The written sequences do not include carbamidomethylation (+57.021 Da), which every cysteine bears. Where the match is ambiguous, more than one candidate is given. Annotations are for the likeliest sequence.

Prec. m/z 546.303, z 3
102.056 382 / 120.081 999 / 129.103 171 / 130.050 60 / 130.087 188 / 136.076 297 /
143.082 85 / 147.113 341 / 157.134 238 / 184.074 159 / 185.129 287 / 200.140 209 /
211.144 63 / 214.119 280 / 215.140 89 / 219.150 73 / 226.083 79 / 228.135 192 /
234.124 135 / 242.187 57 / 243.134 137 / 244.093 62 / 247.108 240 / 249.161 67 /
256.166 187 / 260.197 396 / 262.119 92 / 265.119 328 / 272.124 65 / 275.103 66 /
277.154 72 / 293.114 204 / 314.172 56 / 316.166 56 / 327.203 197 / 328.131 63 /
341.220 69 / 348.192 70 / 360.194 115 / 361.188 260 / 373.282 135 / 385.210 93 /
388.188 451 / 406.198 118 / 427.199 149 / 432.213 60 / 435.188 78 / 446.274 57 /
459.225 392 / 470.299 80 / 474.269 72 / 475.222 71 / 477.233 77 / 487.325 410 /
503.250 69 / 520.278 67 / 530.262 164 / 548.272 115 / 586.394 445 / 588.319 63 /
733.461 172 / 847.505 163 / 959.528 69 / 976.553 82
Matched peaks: 120.081 [immonium F]; 388.188 [b3-H2O]; 586.394 [y5]; 487.325 [y4]; 260.197 [y2]; 459.225 [b4-H2O]; 102.056 [a1]; 147.113 [y1]; 265.119 [a2]; 136.076 [immonium Y]; 185.129 [int LA]; 214.119 [int VN]; 361.188 [int NFV]; 157.134 [int LA-CO]; 200.140 [int NI-CO]; 293.114 [b2]; 327.203 [int VNI]; 228.135 [int NI]; 130.087 [y1-NH3]; 256.166 [int LAA]; 733.461 [y6]; 129.103 [y1-H2O]; 530.262 [b5-H2O]; 847.505 [y7]; 243.134 [int LE]; 234.124 [int NF-CO]; 373.282 [y3]; 406.198 [b3]; 548.272 [b5]; 385.210 [int AALE]; 262.119 [int NF]; 215.140 [int LE-CO]; 143.082 [int AA]; 976.553 [y8]; 470.299 [y4-NH3]; 226.083 [int EN-H2O]; 477.233 [b4]; 474.269 [int FVNI]; 277.154 [int YL]; 348.192 [int YLA]; 341.220 [int NIL]; 959.528 [y8-NH3]; 249.161 [int YL-CO]; 520.278 [a5]; 275.103 [b2-H2O]; 244.093 [int EN]; 242.187 [y2-H2O]; 314.172 [int ALE]
Ranking:
1) EYLAALENFVNILK | 0.99
Modifications: none; Formula: C77H121N17O22; Calculated monoisotopic mass: 1635.8872 Da; Bond coverage: 12 of 13; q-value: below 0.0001; Source protein: Glycolipid transfer protein HET-C2 (NCU07947, Q7S937); Location: 252-265; Organism: Neurospora crassa; Order not shown by the fragments: E1-Y2

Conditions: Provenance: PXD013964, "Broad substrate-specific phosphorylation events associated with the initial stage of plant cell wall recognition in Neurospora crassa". organism=Neurospora crassa. Digestion of the proteins employed trypsin. Instrument of acquisition: Q Exactive.